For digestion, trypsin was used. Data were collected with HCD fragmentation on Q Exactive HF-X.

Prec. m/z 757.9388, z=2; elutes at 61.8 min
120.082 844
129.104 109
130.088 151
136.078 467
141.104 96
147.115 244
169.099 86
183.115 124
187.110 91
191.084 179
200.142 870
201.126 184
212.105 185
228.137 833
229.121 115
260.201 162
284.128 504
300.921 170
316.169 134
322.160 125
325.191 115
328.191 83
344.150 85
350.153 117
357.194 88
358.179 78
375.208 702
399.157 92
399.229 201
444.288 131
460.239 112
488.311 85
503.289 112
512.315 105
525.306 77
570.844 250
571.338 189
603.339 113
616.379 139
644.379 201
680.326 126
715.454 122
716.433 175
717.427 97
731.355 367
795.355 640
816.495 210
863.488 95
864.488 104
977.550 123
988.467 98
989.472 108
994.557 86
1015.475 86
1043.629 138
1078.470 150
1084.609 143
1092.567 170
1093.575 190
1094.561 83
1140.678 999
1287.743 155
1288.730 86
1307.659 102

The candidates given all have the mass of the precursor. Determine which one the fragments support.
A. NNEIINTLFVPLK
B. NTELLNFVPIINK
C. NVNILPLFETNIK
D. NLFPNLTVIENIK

D fits best.

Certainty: high
Peak labels:
120.082 → immonium F
129.104 → y1-H2O
130.088 → y1-NH3
147.115 → y1
183.115 → int TV-H2O
200.142 → a2
201.126 → int TV
212.105 → int PN
228.137 → b2
260.201 → y2
325.191 → int PNL
357.194 → b3-H2O
358.179 → b3-NH3
375.208 → b3
503.289 → y4
570.844 → y10++
616.379 → y5
644.379 → y11++
816.495 → y7
1043.629 → y9
1140.678 → y10
1287.743 → y11